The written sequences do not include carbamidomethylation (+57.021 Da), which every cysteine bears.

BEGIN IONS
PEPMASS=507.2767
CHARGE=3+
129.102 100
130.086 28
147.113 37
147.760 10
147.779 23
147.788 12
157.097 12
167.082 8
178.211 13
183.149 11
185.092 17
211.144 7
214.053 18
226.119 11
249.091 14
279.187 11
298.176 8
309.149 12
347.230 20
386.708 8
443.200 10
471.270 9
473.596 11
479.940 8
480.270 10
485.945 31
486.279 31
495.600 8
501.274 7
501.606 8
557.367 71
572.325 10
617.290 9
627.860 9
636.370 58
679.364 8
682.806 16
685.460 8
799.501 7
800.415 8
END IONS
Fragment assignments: 147.11 y1, 347.23 y3, 557.37 y5, 279.19 y5^2, 685.46 y6, 799.50 y7, 572.33 y10^2, 636.37 y11^2, 473.60 y12^3, 249.09 b2, 129.10 y1-H2O, 130.09 y1-NH3, 627.86 y11-NH3^2, 185.09 b2-CH4SO, 485.95 prec-CH4SO^3, 501.27 prec-H2O^3, 501.61 prec-NH3^3, 183.15 PI-CO internal, 211.14 PI internal, 298.18 PIS internal, 486.28 prec-CH4SO^3 iso1
Putative peptide: TM[Oxidation]KENTNKPISIK [0.99]
Modified residues: oxidation on M2 | Molecular formula: C64H114N18O22S | Monoisotopic mass: 1518.8076 Da | Intensity explained: 70% | Neutral mass: 1518.808 Da | Residues the ladder does not order: E4-T6, P9-I10, S11-I12

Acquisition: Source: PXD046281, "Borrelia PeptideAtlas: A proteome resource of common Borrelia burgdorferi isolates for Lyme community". This sample is of Borreliella burgdorferi origin. Experimental condition: run type: fraction series; strain: B31-5A4; extract: total proteome, high pH reversed-phase fractionation; fraction: fraction 13.